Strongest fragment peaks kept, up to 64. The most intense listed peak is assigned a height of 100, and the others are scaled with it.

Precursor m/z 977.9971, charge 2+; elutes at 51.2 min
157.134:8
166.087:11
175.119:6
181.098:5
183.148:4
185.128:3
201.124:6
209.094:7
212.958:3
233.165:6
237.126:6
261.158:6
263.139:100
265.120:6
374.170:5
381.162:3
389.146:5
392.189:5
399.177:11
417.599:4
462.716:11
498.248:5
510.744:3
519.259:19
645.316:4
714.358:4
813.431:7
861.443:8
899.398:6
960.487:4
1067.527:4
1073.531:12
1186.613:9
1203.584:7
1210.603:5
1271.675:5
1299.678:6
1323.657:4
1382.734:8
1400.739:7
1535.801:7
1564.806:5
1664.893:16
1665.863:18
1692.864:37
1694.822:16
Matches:
- AIYDIERPDLITYEPF [0.99]
PTMs: none; Chemical formula: C92H135N19O28; Monoisotopic mass: 1953.9724 Da; Precursor error: +3.7 ppm; Matched intensity: 52%; Bond coverage: 9 of 15; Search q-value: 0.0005; Protein: Actin-binding LIM protein 1 (ABLIM1, O14639); Protein's organism: Homo sapiens; Measured neutral mass: 1953.980 Da; Cleavage: one end was not made by the enzyme; Order not fixed by the main ion series: A1-I2, Y3-R7, P8-D9
Peaks accounted for: 166.087 y1, 263.139 y2, 392.189 y3, 185.128 b2, 861.443 b7, 1073.531 b9, 1186.613 b10, 1299.678 b11, 1400.739 b12, 1692.864 b14, 374.170 y3-H2O, 1382.734 b12-H2O, 157.134 a2, 237.126 int TY-CO, 265.120 int TY

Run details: The sample analysed here came from Homo sapiens. Conditions of this sample: strain: HEK293T; material: cells; genotype: overexpression of GFP-USF2; treatment: GFP-Trap pull-down (bait GFP-USF2); extract: GFP-Trap eluate. The protease here was trypsin. Mass spectrometer Orbitrap Exploris 240, fragmentation HCD.